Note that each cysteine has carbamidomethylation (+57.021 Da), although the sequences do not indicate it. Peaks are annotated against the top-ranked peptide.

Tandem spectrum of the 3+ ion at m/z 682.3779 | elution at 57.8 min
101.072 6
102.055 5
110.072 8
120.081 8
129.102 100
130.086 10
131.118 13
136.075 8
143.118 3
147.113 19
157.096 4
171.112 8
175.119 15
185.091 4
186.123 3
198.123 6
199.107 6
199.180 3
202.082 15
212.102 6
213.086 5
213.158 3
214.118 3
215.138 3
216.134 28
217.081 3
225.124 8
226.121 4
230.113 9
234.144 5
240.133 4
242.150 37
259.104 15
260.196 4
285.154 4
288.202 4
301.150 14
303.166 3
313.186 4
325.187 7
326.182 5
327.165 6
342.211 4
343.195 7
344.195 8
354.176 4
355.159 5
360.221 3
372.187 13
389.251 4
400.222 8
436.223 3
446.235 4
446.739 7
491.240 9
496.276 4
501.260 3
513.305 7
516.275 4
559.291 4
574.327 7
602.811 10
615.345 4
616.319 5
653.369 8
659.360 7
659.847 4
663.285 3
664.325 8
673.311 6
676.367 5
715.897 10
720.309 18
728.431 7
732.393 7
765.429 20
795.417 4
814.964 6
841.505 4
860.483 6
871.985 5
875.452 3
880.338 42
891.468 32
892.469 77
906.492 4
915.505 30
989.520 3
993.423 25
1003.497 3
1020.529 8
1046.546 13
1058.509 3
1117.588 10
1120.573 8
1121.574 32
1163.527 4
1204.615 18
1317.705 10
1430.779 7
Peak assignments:
101.072: imm Q
102.055: imm E
129.102: y1-18
130.086: y1-17
147.113: y1
198.123: b2-18
199.107: b2-17
216.134: b2
260.196: y2
285.154: b3-18
301.150: int(SNV)
303.166: b3
313.186: int(NVV)
325.187: int(QTI-18)
343.195: int(QTI)
354.176: int(EKN-18)
372.187: int(EKN)
400.222: int(SNVV)
516.275: b5
559.291: y10^2
602.811: y11^2
615.345: b6
653.369: y18^3
659.360: y12^2
676.367: p-18^3
715.897: y13^2
728.431: b7
732.393: y6
765.429: y14^2
814.964: y15^2
841.505: b8
860.483: y7
871.985: y16^2
906.492: y17-18^2
915.505: y17^2
989.520: y8
1046.546: y9
1117.588: y10
1204.615: y11
1317.705: y12
1430.779: y13
Suggested sequence: SKSNVVLLSAGEKNEQTIK 0.99
Modified residues: none
Molecular formula: C87H153N25O31
Monoisotopic mass: 2044.1164 Da
Precursor mass error: -2.2 ppm
From protein: B-lymphocyte antigen CD20 (Ms4a1, P19437)
Residues: 217-235
Species: Mus musculus
Precursor neutral mass: 2044.112 Da
Order taken from the database: N14-T17

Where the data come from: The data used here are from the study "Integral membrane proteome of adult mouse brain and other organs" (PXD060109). organism=Mus musculus. Experimental condition: genotype: wild type; material: lung; extract: integral membrane fraction (carbonate-extracted); time: adult. Protease for the digest: trypsin.